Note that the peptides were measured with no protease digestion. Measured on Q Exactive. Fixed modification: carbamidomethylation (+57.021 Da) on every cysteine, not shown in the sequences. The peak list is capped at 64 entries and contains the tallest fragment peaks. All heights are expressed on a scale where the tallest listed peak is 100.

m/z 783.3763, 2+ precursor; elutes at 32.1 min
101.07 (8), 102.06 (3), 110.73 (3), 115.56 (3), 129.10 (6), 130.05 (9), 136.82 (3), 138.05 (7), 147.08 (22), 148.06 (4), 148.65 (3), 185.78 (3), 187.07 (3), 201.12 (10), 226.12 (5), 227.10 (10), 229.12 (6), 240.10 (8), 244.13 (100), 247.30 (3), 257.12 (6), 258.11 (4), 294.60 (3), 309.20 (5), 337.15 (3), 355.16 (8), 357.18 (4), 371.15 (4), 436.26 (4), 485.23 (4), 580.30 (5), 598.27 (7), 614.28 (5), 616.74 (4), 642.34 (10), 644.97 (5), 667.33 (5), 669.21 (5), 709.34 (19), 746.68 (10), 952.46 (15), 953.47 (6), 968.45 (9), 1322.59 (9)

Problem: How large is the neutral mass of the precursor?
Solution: Multiplying (m/z − 1.00728) by 2 gives a neutral mass of 1564.738 Da.

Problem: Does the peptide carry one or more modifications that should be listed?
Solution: No reportable modification.

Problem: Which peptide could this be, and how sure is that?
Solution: DLQQEPKEPQEPQ
Chance of being right: 99%

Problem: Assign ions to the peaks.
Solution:
imm Q 101.07
imm E 102.06
y1-NH3 130.05
y1 147.08
a2 201.12
y2-H2O 226.12
y2-NH3 227.10
b2 229.12
y2 244.13
internal-QQ 257.12
y3-H2O 355.16
b3 357.18
b4 485.23
internal-PKEPQ 580.30
b5 614.28

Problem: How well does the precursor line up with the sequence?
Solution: Theoretical m/z = 783.3757, thus error = +0.7 ppm.

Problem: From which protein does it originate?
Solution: Interferon alpha-inducible protein 27-like protein 2B (Ifi27l2b, Q8VC49), residues 231 to 243.

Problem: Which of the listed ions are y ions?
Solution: y1 and y2.

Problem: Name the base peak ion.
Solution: That's y2 at m/z 244.13, in other words the last 2 residues (PQ), charge 1+.